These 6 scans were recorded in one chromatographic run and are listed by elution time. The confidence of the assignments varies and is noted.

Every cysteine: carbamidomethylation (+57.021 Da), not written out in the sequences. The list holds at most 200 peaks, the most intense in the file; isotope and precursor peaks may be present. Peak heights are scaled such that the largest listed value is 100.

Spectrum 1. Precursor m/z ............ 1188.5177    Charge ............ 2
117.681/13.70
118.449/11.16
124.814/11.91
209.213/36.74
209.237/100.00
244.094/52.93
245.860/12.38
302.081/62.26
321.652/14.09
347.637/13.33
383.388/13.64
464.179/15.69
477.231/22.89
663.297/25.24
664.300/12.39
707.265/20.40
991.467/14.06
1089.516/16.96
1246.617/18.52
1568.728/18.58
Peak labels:
477.231,y4
663.297,y6
1089.516,y10
244.094,b2
707.265,b6
464.179,internal QYDG
664.300,y6 13C
Call: DQYDGQVCYGVVNNVADDQSK as its M+2 isotope - very likely, 90%
Calculated mass: 2373.0179 Da; Matched intensity: 33%; Residues whose order the peaks leave open: D1-Q2, Y3-Q6, V7-V11, V12-V15, A16-D17, D18-K21

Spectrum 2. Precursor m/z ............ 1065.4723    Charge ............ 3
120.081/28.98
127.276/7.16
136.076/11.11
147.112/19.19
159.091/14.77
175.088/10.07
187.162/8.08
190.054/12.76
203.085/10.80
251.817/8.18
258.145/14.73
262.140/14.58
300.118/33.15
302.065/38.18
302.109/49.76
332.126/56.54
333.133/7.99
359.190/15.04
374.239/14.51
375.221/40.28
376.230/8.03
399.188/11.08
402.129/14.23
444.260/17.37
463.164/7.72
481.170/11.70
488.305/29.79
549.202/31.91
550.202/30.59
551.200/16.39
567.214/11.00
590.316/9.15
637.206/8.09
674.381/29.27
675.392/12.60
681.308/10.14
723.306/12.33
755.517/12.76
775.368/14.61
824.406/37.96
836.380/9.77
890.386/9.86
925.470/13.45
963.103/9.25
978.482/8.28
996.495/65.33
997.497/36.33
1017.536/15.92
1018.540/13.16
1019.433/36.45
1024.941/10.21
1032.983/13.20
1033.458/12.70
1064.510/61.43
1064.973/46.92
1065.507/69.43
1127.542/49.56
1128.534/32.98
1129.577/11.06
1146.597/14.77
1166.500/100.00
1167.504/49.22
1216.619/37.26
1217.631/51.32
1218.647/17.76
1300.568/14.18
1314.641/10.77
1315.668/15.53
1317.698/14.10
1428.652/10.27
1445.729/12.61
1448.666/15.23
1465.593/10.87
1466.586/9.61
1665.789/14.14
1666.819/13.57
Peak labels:
147.112,y1
374.239,y3
590.316,y5
824.406,y7
925.470,y8
996.495,y9
1127.542,y10
1428.652,y12
775.368,b6
890.386,b7
1019.433,b8
1166.500,b9
1465.593,b12
258.145,y2-NH3
978.482,y9-H2O
120.081,b2-NH3²⁺
1024.941,b17-H2O²⁺
300.118,internal PSD
399.188,internal PSDV
159.091,immonium W
997.497,y9 13C
1167.504,b9 13C
1466.586,b12 13C
Call: RVICMDDEFPSDVNSN(deam)WMATSFTDVQK as its M+1 isotope - toss-up, 45% or RVICMDDEFPSDVNSNWMATSFTDVQK as its M+2 isotope - long shot, 35% or RVICMDDEFPSDVN(deam)SNWMATSFTDVQK as its M+1 isotope - long shot, 10%

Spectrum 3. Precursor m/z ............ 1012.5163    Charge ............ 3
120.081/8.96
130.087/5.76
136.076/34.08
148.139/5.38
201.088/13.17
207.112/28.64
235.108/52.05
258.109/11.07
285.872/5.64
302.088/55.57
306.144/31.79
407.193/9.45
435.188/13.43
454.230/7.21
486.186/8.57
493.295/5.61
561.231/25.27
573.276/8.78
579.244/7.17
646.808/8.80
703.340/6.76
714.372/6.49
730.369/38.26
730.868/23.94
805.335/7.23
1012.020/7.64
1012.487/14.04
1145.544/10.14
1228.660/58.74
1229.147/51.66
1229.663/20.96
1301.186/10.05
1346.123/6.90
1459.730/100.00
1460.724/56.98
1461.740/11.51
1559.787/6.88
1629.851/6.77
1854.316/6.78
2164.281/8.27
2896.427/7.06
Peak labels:
1459.730,y13
730.369,y13²⁺
1629.851,y15
1228.660,y22²⁺
235.108,b2
306.144,b3
435.188,b4
579.244,b6
805.335,b8
1145.544,b11
130.087,y1-NH3
561.231,b6-H2O
207.112,a2
407.193,a4
201.088,internal AE
258.109,internal AEG
454.230,internal PEVQ
120.081,immonium F
136.076,immonium Y
730.868,y13²⁺ 13C
1460.724,y13 13C
Call: YAAEGSPEVQLFLAVPEEGSISKDELQK as its M+1 isotope - very likely, 90%
Calculated mass: 3033.5183 Da; Matched intensity: 68%; Residues whose order the peaks leave open: Y1-A2, G5-S6, P7-E8, V9-L11, F12-L13, A14-V15, P16-K28

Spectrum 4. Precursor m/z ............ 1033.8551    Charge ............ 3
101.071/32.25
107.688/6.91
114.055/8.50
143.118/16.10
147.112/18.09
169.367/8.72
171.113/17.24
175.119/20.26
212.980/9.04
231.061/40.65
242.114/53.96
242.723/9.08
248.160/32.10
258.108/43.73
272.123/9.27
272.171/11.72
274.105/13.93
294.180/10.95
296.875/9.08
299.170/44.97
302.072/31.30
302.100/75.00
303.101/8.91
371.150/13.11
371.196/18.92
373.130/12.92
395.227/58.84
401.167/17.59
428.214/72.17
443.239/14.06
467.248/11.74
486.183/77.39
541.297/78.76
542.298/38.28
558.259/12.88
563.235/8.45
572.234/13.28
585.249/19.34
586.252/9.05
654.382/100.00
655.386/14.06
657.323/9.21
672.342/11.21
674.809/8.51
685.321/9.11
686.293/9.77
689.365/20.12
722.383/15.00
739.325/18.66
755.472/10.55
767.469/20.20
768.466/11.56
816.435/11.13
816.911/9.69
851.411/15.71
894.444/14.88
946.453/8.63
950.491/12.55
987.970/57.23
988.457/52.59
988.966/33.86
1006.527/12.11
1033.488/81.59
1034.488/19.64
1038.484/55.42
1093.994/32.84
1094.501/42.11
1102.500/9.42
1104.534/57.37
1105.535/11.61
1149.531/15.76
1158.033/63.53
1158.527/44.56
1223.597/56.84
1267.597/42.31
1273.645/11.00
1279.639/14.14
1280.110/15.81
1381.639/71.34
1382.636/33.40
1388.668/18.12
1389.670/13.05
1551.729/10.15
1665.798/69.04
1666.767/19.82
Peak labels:
175.119,y1
722.383,y6
950.491,y8
987.970,y17²⁺
1038.484,y18²⁺
1279.639,y22²⁺
171.113,b2
299.170,b3
428.214,b4
541.297,b5
654.382,b6
767.469,b7
1093.994,y19-NH3²⁺
1158.033,y20-NH3²⁺
143.118,a2
101.071,immonium Q
542.298,b5 13C
655.386,b6 13C
768.466,b7 13C
1094.501,y19-NH3²⁺ 13C
1158.527,y20-NH3²⁺ 13C
Call: AVQELLLQQTPM(ox)QATDDHLVEFSEALR as its M+1 isotope - very likely, 95%
Calculated mass: 3097.5390 Da; Matched intensity: 35%; Residues whose order the peaks leave open: A1-V2, P11-L19, V20-E21, F22-L26

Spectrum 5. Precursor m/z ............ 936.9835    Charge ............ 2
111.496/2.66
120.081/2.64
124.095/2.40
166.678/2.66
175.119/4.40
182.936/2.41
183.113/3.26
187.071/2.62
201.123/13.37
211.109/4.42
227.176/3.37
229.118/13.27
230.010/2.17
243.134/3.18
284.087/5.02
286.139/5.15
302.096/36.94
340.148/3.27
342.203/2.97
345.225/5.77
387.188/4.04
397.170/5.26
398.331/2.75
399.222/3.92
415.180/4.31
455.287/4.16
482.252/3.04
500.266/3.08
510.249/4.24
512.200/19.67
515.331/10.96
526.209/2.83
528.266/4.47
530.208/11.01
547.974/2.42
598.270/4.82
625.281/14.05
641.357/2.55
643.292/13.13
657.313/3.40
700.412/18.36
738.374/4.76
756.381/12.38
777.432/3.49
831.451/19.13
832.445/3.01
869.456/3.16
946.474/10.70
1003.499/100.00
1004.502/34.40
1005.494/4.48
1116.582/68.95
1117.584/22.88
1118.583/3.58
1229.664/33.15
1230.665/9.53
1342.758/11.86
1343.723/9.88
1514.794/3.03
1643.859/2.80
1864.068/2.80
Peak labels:
175.119,y1
345.225,y3
515.331,y5
700.412,y7
831.451,y8
946.474,y9
1003.499,y10
1116.582,y11
1229.664,y12
1342.758,y13
1514.794,y15
1643.859,y16
229.118,b2
415.180,b4
530.208,b5
643.292,b6
756.381,b7
869.456,b8
211.109,b2-H2O
340.148,b3-H2O
397.170,b4-H2O
512.200,b5-H2O
625.281,b6-H2O
738.374,b7-H2O
201.123,a2
387.188,a4
187.071,internal EG
227.176,internal LL
284.087,internal EGD-H2O
286.139,internal VEG
302.096,internal EGD
342.203,internal DLL
399.222,internal GDLL
455.287,internal DLLL
1004.502,y10 13C
1117.584,y11 13C
1118.583,y11 13C2
1230.665,y12 13C
Call: EVEGDLLLGDMGQGLGLR as its M+1 isotope - near certain, 99%
Calculated mass: 1870.9459 Da; Matched intensity: 87%; Residues whose order the peaks leave open: E1-V2, G12-Q13, G14-L15, G16-L17

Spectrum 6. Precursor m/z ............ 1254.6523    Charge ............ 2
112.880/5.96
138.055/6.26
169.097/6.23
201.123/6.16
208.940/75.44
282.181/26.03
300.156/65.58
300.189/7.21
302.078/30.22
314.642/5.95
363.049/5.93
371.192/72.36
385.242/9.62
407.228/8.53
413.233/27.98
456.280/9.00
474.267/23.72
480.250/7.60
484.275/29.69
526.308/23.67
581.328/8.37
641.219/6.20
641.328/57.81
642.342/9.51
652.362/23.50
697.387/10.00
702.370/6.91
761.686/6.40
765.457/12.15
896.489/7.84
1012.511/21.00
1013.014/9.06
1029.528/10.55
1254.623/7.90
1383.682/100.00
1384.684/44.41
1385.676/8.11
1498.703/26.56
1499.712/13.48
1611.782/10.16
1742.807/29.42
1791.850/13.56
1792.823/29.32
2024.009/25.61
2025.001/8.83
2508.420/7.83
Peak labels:
474.267,y4
702.370,y6
1029.528,y10
1383.682,y13
1498.703,y14
1611.782,y15
1742.807,y16
2024.009,y19
1012.511,y19²⁺
300.156,b3
413.233,b4
484.275,b5
581.328,b6
652.362,b7
765.457,b8
896.489,b9
385.242,a4
456.280,a5
169.097,internal AP
282.181,internal LAP
371.192,internal ADLA
526.308,internal PAIML
641.328,internal PAIMLD
1013.014,y19²⁺ 13C
1384.684,y13 13C
1385.676,y13 13C2
1499.712,y14 13C
2025.001,y19 13C
Call: IADLAPAIMLDPQEGNGVLDEGLR as its M+1 isotope - near certain, 99%
Calculated mass: 2506.2737 Da; Matched intensity: 74%; Residues whose order the peaks leave open: I1-D3, P12-E14, G15-V18, L19-D20, E21-R24

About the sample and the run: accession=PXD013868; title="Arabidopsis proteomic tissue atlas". The sample material stems from Arabidopsis thaliana. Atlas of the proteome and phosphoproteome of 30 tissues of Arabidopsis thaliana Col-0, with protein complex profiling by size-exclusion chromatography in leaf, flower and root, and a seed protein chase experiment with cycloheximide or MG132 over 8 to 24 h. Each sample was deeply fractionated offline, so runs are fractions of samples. Sample conditions: strain: Columbia-0; genotype: wild type. Proteins were proteolysed with trypsin. Instrument: Q Exactive HF; fragmentation: HCD.